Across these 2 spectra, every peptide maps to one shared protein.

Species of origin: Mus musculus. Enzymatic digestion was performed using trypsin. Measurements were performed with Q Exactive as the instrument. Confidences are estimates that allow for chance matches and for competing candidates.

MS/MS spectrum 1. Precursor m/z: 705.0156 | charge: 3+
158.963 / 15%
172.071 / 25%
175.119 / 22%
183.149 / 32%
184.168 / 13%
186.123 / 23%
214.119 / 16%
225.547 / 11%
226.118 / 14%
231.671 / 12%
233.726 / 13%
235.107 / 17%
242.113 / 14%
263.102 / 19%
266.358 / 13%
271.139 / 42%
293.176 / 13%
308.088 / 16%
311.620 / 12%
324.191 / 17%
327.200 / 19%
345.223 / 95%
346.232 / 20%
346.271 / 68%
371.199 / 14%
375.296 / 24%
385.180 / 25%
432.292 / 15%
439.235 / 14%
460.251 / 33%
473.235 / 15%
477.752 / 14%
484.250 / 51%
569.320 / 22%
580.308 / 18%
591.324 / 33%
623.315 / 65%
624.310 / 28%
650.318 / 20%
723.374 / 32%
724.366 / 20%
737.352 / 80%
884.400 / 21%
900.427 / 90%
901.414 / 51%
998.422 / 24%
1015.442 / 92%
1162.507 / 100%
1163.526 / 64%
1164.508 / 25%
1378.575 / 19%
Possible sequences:
  NGVNVISGPIFDYNYN(deam)GLR | 0.99
Annotated peaks:
y9	1162.51
y3	345.22
y8	1015.44
y7	900.43
y6	737.35
y5	623.32
b5	484.25
b3	271.14
y4	460.25
b8-H2O	723.37
b2	172.07
b4	385.18
y8-NH3	998.42
int. VN-CO	186.12
y1	175.12
b8-NH3	724.37
int. NVI	327.20
int. FD	263.10
b6-NH3	580.31
int. FD-CO	235.11
int. VN	214.12
int. PIFD	473.24
int. SGP	242.11

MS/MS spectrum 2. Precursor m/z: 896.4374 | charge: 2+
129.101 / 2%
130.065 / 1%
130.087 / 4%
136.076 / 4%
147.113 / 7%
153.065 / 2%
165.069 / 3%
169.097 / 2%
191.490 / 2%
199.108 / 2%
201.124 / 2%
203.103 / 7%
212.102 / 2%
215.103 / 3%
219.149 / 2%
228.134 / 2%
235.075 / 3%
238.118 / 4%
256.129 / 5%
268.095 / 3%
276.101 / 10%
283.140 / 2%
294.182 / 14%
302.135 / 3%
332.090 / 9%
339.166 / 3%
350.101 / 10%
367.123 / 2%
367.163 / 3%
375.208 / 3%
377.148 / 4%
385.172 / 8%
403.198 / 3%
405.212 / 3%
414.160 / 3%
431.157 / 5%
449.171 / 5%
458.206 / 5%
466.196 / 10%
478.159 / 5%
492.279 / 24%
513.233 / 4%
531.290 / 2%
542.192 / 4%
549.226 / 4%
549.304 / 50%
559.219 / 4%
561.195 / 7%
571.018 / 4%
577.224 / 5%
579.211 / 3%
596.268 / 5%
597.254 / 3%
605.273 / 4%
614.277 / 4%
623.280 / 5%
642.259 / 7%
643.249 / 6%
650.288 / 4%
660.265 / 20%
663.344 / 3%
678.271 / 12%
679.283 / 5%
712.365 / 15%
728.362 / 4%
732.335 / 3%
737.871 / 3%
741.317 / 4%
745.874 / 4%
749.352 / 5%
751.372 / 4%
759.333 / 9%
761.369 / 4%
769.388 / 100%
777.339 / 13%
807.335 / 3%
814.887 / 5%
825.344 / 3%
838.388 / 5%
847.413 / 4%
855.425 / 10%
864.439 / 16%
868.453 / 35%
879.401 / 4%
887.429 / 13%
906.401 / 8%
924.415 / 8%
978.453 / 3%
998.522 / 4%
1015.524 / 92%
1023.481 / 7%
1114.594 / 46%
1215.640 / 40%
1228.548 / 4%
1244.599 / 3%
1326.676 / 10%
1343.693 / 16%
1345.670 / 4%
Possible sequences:
  VN(deam)SM(ox)QTVFVGYGPTFK | 0.99
Annotated peaks:
y7	769.39
y9	1015.52
y5	549.30
y10	1114.59
y11	1215.64
y8	868.45
y4	492.28
b6-H2O	660.27
y12	1343.69
precursor-CH4SO++	864.44
y6	712.37
y2	294.18
precursor-H2O++	887.43
b7	777.34
b6	678.27
int. M(ox)Q	276.10
int. N(deam)SM(ox)	350.10
y12-NH3	1326.68
int. N(deam)SM(ox)-H2O	332.09
b7-H2O	759.33
b4-CH4SO	385.17
b8	924.42
b8-H2O	906.40
y1	147.11
b9	1023.48
int. GPT	256.13
int. N(deam)SM(ox)Q	478.16
b5	577.22
b4-H2O	431.16
b4	449.17
a7	749.35
y15-NH3++	838.39
b5-CH4SO	513.23
immonium Y	136.08
y13++	745.87
b5-H2O	559.22
int. GPT-H2O	238.12
b6-CH4SO	614.28
int. M(ox)QT	377.15
y1-NH3	130.09
y7-H2O	751.37
int. GPTF	403.20
b2	215.10
int. SM(ox)	235.08
y12-H2O++	663.34
b3	302.14
y5-H2O	531.29
y1-H2O	129.10
int. TV	201.12
int. PT	199.11

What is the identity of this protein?
Autotaxin (Enpp2, Q9R1E6).

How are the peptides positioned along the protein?
VNSMQTVFVGYGPTFK (480-495), NGVNVISGPIFDYNYNGLR (728-746).

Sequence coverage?
4% (35 of 862 residues).